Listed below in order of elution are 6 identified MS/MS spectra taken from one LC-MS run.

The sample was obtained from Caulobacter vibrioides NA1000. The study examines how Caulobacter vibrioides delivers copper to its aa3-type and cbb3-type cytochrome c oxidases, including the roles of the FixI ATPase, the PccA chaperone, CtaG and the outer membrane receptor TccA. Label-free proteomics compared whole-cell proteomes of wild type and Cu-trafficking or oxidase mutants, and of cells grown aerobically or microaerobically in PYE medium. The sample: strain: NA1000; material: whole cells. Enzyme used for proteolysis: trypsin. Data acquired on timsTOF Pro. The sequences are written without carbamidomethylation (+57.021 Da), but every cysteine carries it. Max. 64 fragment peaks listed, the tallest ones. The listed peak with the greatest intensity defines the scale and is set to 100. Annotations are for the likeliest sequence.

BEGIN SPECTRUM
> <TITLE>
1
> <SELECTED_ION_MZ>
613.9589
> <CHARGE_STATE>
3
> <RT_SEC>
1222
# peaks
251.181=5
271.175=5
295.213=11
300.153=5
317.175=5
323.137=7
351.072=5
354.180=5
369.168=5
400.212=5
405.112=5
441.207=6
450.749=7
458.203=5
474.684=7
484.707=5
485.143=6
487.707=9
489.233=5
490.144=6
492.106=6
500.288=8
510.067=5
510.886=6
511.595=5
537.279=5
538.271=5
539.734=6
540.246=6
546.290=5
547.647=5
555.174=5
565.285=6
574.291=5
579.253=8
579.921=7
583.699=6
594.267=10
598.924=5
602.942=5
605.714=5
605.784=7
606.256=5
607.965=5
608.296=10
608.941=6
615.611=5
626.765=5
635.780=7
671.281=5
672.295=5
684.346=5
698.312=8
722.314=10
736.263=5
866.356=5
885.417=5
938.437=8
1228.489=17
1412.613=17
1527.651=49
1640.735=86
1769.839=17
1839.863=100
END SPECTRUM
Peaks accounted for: 295.213: b(3)-H2O | 546.290: y(4) | 635.780: y(10)(2+) | 1412.613: y(12) | 1527.651: y(13) | 1640.735: y(14) | 1839.863: p
Possible peptides:
  AKLDAAGHYDDHEIER (prob. 0.90)
Monoisotopic mass: 1838.8547 Da
Intensity explained: 44%
Bond coverage: 5 of 15
Precursor neutral mass: 1838.855 Da

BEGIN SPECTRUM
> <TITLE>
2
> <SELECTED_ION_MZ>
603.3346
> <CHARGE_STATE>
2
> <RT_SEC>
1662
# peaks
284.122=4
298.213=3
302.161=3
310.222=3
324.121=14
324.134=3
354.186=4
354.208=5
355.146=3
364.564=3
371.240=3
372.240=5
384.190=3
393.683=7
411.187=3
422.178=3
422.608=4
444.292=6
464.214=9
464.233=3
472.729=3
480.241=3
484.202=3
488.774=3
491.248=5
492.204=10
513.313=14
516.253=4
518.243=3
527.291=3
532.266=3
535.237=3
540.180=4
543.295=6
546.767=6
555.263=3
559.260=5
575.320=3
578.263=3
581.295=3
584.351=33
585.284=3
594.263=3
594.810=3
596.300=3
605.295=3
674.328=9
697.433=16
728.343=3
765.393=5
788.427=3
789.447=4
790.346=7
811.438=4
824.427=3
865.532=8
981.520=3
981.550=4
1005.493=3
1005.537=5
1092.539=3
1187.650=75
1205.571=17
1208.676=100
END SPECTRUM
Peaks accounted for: 284.122: internal DPA | 324.121: b(3)-NH3 | 371.240: y(3) | 492.204: b(5)-NH3 | 513.313: y(5) | 584.351: y(6) | 605.295: b(6)-NH3 | 697.433: y(7) | 865.532: y(9)
Possible peptides:
  QPDPALAAAPVR (prob. 0.90)
Monoisotopic mass: 1204.6564 Da
Intensity explained: 21%
Bond coverage: 5 of 11
Precursor neutral mass: 1204.655 Da

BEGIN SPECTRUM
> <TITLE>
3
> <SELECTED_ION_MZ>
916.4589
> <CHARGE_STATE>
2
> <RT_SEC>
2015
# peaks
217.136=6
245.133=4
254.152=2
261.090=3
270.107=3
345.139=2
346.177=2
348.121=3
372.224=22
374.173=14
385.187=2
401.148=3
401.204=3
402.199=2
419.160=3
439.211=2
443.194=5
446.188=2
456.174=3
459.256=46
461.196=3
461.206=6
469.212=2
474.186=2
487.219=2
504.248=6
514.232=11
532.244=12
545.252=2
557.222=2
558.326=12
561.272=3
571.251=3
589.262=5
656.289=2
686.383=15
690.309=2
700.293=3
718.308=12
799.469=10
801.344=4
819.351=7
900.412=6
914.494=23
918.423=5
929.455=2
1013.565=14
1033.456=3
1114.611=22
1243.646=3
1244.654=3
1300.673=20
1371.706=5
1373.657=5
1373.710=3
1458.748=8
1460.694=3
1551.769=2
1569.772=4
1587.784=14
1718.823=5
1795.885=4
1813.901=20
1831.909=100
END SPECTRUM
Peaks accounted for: 217.136: a(2) | 245.133: b(2) | 261.090: internal ME | 345.139: internal ESAG | 346.177: a(3) | 348.121: internal MES | 372.224: y(3) | 374.173: b(3) | 419.160: internal MESA | 443.194: b(4)-H2O | 459.256: y(4) | 461.206: b(4) | 504.248: a(5) | 514.232: b(5)-H2O | 532.244: b(5) | 558.326: y(5) | 561.272: a(6) | 571.251: b(6)-H2O | 589.262: b(6) | 686.383: y(6) | 690.309: a(7) | 700.293: b(7)-H2O | 718.308: b(7) | 799.469: y(7) | 801.344: b(8)-H2O | 819.351: b(8) | 900.412: b(9)-H2O | 914.494: y(8) | 918.423: b(9) | 1013.565: y(9) | 1033.456: b(10) | 1114.611: y(10) | 1243.646: y(11) | 1244.654: y(11) iso1 | 1300.673: y(12) | 1371.706: y(13) | 1373.657: b(13) | 1458.748: y(14) | 1460.694: b(14) | 1569.772: y(15)-H2O | 1587.784: y(15) | 1718.823: y(16) | 1831.909: p
Possible peptides:
  LMESAGETVDLQVSPQK (prob. 0.99)
Monoisotopic mass: 1830.9033 Da
Intensity explained: 87%
Bond coverage: 14 of 16
Precursor neutral mass: 1830.903 Da

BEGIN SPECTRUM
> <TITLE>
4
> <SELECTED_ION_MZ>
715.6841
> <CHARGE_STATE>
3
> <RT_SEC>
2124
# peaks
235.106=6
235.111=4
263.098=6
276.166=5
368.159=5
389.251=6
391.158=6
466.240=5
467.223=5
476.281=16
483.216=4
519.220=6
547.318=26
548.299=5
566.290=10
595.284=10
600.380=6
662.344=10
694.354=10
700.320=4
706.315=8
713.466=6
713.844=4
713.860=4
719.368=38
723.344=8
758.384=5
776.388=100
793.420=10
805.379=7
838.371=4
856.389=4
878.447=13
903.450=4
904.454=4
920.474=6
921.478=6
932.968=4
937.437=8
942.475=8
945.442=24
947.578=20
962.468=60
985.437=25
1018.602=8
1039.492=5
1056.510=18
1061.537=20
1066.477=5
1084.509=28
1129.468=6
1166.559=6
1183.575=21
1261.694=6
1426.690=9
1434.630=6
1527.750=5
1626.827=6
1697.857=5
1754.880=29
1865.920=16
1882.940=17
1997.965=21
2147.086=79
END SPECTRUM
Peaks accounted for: 235.106: a(2) | 263.098: b(2) | 276.166: y(2) | 368.159: internal THE | 389.251: y(3) | 391.158: b(3) | 467.223: internal VTHE | 476.281: y(4) | 519.220: b(5) | 547.318: y(5) | 662.344: y(6) | 713.844: b(13)(2+) | 713.860: y(13)(2+) | 719.368: y(7) | 758.384: y(8)-H2O | 776.388: y(8) | 856.389: b(8) | 932.968: y(18)-H2O(2+) | 945.442: y(9)-NH3 | 962.468: y(9) | 985.437: b(9) | 1056.510: a(10) | 1061.537: y(10) | 1084.509: b(10) | 1166.559: b(11)-NH3 | 1183.575: b(11) | 1426.690: b(13) | 1527.750: y(14) | 1626.827: y(15) | 1697.857: y(16) | 1754.880: y(17) | 1865.920: y(18)-NH3 | 1882.940: y(18) | 1997.965: y(19)
Possible peptides:
  FDQGAVTHEVVWGGDASITR (prob. 0.99)
Monoisotopic mass: 2144.0287 Da
Intensity explained: 66%
Bond coverage: 18 of 19
Precursor neutral mass: 2144.030 Da

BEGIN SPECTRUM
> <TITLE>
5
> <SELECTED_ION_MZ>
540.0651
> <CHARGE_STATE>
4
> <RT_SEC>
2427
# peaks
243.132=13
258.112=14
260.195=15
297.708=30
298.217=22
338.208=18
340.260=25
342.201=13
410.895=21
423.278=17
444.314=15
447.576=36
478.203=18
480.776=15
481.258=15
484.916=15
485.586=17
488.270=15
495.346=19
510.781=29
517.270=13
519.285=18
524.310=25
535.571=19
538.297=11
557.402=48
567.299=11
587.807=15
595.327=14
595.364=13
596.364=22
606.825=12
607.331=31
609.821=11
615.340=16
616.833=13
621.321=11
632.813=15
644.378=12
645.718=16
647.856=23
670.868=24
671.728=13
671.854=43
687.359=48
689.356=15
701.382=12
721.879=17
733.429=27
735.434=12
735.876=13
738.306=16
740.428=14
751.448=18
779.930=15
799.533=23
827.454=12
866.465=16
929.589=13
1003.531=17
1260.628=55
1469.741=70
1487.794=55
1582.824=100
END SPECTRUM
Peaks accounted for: 260.195: y(2) | 340.260: internal ILL | 342.201: internal LID | 410.895: b(11)(3+) | 423.278: b(8)-H2O(2+) | 444.314: y(4) | 480.776: b(9)-H2O(2+) | 524.310: y(9)-NH3(2+) | 535.571: p-H2O(4+) | 538.297: b(10)-H2O(2+) | 557.402: y(5) | 606.825: b(11)-H2O(2+) | 607.331: b(11)-NH3(2+) | 647.856: y(11)(2+) | 670.868: b(12)-H2O(2+) | 733.429: b(7)-NH3 | 735.876: b(13)-NH3(2+) | 799.533: y(7) | 1469.741: b(13)-H2O | 1582.824: b(14)-H2O
Possible peptides:
  QVGVRPLIDDHQEILLALK (prob. 0.90)
Monoisotopic mass: 2156.2317 Da
Intensity explained: 39%
Bond coverage: 6 of 18
Precursor neutral mass: 2156.231 Da

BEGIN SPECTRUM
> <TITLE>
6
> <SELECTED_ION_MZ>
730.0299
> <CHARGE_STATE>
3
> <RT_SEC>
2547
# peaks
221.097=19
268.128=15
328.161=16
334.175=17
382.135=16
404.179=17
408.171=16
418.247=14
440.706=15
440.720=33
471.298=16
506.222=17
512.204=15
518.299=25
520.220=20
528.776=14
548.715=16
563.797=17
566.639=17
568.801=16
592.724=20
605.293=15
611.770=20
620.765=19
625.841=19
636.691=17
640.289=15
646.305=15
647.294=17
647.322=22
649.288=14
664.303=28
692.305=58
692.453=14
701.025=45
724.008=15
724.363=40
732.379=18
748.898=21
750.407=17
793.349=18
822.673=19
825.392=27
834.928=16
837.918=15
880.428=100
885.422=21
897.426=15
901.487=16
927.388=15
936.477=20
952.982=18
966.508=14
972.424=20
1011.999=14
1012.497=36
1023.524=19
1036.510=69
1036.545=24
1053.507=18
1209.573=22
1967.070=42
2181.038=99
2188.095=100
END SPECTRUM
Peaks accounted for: 268.128: b(3)-H2O | 382.135: internal HDE | 440.720: y(7)(2+) | 506.222: b(5) | 646.305: y(5) | 692.305: b(6) | 701.025: y(18)(3+) | 724.363: p-NH3(3+) | 748.898: y(13)(2+) | 793.349: b(7) | 880.428: y(7) | 1036.510: y(9) | 1053.507: b(9) | 1209.573: b(11)
Possible peptides:
  SPTYGWTFIVGVPHDELNR (prob. 0.90)
Monoisotopic mass: 2187.0749 Da
Intensity explained: 31%
Bond coverage: 9 of 18
Precursor neutral mass: 2187.068 Da